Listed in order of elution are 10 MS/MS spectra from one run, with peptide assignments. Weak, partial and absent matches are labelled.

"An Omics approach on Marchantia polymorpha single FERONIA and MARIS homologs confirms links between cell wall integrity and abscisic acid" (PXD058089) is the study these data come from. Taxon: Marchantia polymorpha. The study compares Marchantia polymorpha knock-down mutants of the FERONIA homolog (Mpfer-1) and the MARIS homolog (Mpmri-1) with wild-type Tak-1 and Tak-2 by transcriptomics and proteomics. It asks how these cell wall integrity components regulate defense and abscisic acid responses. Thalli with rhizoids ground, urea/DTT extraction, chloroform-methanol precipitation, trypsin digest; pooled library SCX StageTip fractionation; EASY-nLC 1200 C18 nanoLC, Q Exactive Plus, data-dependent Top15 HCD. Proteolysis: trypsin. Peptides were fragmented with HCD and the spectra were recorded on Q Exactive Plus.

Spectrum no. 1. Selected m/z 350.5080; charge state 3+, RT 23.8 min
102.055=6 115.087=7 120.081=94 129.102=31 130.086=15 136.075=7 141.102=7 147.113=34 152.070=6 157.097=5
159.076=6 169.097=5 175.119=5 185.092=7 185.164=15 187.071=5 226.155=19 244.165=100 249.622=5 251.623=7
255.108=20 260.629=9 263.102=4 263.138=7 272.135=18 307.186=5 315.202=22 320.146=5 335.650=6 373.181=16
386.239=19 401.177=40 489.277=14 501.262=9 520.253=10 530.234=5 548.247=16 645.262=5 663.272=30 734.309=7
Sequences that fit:
1. DREFDAAPK picked at isotope +1 - 99%
Calculated mass: 1047.4985 Da; Bonds covered: 7 of 8
Fragment annotation: y2 (244.17), immonium F (120.08), b3 (401.18), y1 (147.11), y1-H2O (129.10), b5 (663.27), y3 (315.20), b2-NH3 (255.11), y4 (386.24), y2-H2O (226.16), b2 (272.14), a3 (373.18), b4 (548.25), y1-NH3 (130.09), a4 (520.25), y5 (501.26), b6 (734.31), internal AP-CO (141.10), internal DA-CO (159.08), immonium E (102.06), b4-H2O (530.23), internal DA (187.07), internal AP (169.10), b5-H2O (645.26), internal FD (263.10)

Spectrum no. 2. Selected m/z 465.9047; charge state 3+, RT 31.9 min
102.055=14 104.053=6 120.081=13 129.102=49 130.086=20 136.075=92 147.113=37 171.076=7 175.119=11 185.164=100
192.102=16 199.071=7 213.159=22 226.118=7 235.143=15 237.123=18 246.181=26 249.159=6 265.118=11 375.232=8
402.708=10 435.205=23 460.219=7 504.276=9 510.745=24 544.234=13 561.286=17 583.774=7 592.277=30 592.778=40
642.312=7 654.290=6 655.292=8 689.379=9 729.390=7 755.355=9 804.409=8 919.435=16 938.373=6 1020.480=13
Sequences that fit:
1. LVYTN[+0.9840]DKGEEVK - 99%
Calculated mass: 1394.6929 Da; Bonds covered: 8 of 11
Fragment annotation: a2 (185.16), immonium Y (136.08), y1-H2O (129.10), y10++ iso1 (592.78), y1 (147.11), y10++ (592.28), y2 (246.18), y9++ (510.75), b2 (213.16), y1-NH3 (130.09), internal YT-CO (237.12), y5 (561.29), y8 (919.44), immonium E (102.06), y9 (1020.48), internal YT (265.12), y7++ (402.71), y6 (689.38), y7 (804.41), y8++ (460.22)

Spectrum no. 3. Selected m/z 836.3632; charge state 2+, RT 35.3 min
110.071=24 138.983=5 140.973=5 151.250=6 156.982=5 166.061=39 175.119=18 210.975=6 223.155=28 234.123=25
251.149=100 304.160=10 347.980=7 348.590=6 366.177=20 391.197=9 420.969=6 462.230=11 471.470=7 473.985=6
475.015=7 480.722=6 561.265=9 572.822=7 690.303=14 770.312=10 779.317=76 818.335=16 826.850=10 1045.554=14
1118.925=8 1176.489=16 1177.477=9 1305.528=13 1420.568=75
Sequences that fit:
1. LHDEDEELEQEER picked at isotope +1 - 99%
Calculated mass: 1669.7067 Da; Bonds covered: 8 of 12
Fragment annotation: b2 (251.15), y12++ (779.32), y11 (1420.57), a2 (223.16), immonium H (110.07), b3 (366.18), y1 (175.12), y9 (1176.49), y5 (690.30), y10 (1305.53), y2 (304.16), y12-H2O++ (770.31), precursor-H2O++ (826.85), y4 (561.27)

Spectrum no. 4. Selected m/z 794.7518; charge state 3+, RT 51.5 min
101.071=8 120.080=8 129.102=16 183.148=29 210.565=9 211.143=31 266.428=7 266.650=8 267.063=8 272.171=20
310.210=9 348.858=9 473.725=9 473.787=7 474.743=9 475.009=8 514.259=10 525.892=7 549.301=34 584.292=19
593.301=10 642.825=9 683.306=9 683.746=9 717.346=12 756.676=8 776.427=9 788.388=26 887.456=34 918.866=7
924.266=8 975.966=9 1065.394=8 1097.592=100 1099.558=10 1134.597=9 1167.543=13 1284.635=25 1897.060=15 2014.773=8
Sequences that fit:
1. VKQEQQQSAASVPIVASTQEPR picked at isotope +1 - 90%
Calculated mass: 2380.2347 Da; Bonds covered: 7 of 21
Fragment annotation: y10 (1097.59), y10++ (549.30), y8 (887.46), b2-NH3 (211.14), y7 (788.39), b12 (1284.64), y2 (272.17), b11-H2O++ (584.29), y6 (717.35), b11++ (593.30), b9++ (514.26), internal VPI (310.21), b12++ (642.83), immonium Q (101.07)

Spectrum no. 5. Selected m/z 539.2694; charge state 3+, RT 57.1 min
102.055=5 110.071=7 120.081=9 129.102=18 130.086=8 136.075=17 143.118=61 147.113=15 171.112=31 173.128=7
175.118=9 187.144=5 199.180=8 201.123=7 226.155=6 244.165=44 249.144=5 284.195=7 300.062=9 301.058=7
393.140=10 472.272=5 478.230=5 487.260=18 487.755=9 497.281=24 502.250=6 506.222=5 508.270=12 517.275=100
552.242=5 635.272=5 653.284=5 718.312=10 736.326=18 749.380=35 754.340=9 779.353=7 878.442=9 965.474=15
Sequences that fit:
1. VAHEDTTLGGYDIPK - 99%
Calculated mass: 1614.7890 Da; Bonds covered: 8 of 14; Specificity: one end was not made by the enzyme
Fragment annotation: a2 (143.12), y2 (244.17), y7 (749.38), b2 (171.11), b7-H2O (736.33), y1-H2O (129.10), immonium Y (136.08), y1 (147.11), internal GGYD (393.14), b7 (754.34), y1-NH3 (130.09), immonium H (110.07), y2-H2O (226.16), b6-H2O (635.27), immonium E (102.06), y4 (472.27), b6 (653.28), b5 (552.24)

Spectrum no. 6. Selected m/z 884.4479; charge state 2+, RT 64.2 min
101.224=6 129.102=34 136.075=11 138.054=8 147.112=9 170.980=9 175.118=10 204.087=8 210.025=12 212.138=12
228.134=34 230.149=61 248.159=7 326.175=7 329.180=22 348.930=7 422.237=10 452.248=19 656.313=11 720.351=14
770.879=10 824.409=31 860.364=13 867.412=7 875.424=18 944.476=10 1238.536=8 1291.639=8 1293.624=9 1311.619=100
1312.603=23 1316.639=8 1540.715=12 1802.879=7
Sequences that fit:
1. VQTKPGFAN[+0.9840]GLSDGFTK - 85%
Calculated mass: 1766.8839 Da; Bonds covered: 7 of 16
Fragment annotation: y13 (1311.62), y2-H2O (230.15), b2 (228.13), y1-H2O (129.10), y8 (824.41), b3 (329.18), y4 (452.25), y14++ (720.35), y13++ (656.31), y15++ (770.88), b9 (944.48), y1 (147.11), b13 (1316.64), y2 (248.16)

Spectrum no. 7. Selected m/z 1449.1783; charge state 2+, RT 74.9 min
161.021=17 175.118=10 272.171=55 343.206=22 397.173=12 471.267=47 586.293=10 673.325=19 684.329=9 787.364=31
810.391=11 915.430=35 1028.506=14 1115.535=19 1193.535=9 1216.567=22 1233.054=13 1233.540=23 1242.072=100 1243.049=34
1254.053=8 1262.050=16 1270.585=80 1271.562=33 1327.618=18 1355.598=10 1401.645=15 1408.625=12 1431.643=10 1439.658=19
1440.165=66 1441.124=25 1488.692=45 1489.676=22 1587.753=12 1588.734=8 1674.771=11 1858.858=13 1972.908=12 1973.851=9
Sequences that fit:
1. WGIGPPSDNGGPSSVSGQTSIQNSDQAPR picked at isotope +1 - 99%
Calculated mass: 2895.3383 Da; Bonds covered: 21 of 28
Fragment annotation: y25++ (1242.07), y26++ (1270.59), precursor-NH3++ (1440.17), y2 (272.17), y4 (471.27), y14 (1488.69), y8 (915.43), y7 (787.36), y25-NH3++ (1233.54), y3 (343.21), y11 (1216.57), y6 (673.33), y10 (1115.54), precursor-H2O++ (1439.66), y12-NH3 (1327.62), y26-NH3++ (1262.05), y13 (1401.65), y9 (1028.51), y18 (1858.86), y25-H2O++ (1233.05), y15 (1587.75), y20 (1972.91), b15 (1408.63), b8 (810.39), y16 (1674.77), y1 (175.12), y5 (586.29), y24++ (1193.54)

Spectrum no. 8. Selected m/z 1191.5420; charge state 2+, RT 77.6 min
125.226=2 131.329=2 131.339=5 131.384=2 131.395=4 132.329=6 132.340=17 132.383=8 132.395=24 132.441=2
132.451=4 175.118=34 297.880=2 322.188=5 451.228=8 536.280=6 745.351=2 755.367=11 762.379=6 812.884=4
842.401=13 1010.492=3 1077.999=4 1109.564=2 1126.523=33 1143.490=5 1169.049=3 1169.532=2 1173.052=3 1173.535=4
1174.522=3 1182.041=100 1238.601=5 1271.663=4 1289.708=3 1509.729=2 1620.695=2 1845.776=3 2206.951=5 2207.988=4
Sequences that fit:
1. EPVQSSEDRDEVTFPEFVDR picked at isotope +1 - 85%
Calculated mass: 2380.0819 Da; Bonds covered: 10 of 19
Fragment annotation: precursor-H2O++ (1182.04), y1 (175.12), y19++ (1126.52), y12++ (755.37), y4 (536.28), y6 (762.38), y10 (1238.60), b10 (1143.49), y13++ (812.88), y18++ (1078.00), y8 (1010.49), y6-NH3 (745.35), y12 (1509.73), y9 (1109.56)

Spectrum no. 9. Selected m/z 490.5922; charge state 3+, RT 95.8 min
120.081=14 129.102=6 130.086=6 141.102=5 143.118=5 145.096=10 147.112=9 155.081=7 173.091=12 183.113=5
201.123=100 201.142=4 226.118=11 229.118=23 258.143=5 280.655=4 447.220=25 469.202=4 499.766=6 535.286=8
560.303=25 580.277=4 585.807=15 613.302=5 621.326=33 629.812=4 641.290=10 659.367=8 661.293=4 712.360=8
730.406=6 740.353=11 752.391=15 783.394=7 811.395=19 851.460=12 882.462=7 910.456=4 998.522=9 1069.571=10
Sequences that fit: unknown

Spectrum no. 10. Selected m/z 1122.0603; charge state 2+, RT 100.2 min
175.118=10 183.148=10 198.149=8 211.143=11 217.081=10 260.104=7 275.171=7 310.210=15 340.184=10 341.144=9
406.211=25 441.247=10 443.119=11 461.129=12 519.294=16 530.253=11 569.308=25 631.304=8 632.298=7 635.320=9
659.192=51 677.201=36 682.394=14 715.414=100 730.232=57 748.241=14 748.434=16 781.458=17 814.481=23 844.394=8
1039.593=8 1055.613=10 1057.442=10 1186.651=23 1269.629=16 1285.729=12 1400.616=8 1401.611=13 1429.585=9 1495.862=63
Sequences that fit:
1. C[+39.9949]STEDTAPIVMQLVPVIMQK - 70%
Fragment annotation: y6 (715.41), y13 (1495.86), b7-H2O (730.23), b6-H2O (659.19), b6 (677.20), internal PIVMQ (569.31), y3 (406.21), y7 (814.48), y10 (1186.65), y13++ (748.43), y4 (519.29), internal PIV (310.21), b7 (748.24), internal PIVMQL (682.39), b4 (461.13), y11 (1285.73), internal PI (211.14), b4-H2O (443.12), internal PIVM (441.25), internal DT (217.08), internal PI-CO (183.15), b10 (1057.44), y9 (1055.61), y2 (275.17), internal MQ (260.10)